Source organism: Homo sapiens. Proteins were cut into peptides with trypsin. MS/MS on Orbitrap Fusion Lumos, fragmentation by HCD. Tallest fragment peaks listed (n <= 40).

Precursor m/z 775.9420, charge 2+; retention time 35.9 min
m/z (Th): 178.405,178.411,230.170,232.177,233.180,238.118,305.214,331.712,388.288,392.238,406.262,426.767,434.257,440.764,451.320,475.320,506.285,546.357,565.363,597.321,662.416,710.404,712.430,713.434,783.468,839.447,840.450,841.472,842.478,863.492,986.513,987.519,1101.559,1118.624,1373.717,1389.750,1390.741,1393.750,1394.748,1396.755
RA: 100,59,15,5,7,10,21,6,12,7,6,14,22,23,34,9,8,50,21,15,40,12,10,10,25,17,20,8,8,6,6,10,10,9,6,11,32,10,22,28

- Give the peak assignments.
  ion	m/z
tag ion	305.214
a1	406.262
b1	434.257
y1	451.320
y2	565.363
b2	597.321
b3	710.404
y3	712.430
b4	839.447
y4	841.472
y4 iso1	842.478
b5	986.513

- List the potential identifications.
  [TMTpro]-EYLEFNK[TMTpro]
P(correct): 99%

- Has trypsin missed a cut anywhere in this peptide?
  Missed cleavages: none.

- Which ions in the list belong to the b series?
  b1, b2, b3, b4 and b5.

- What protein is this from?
  Centrosomal protein 20 (CEP20, Q96NB1), residues 59 to 65.

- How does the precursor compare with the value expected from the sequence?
  Calculation gives m/z 775.9391, hence an error of +3.7 ppm.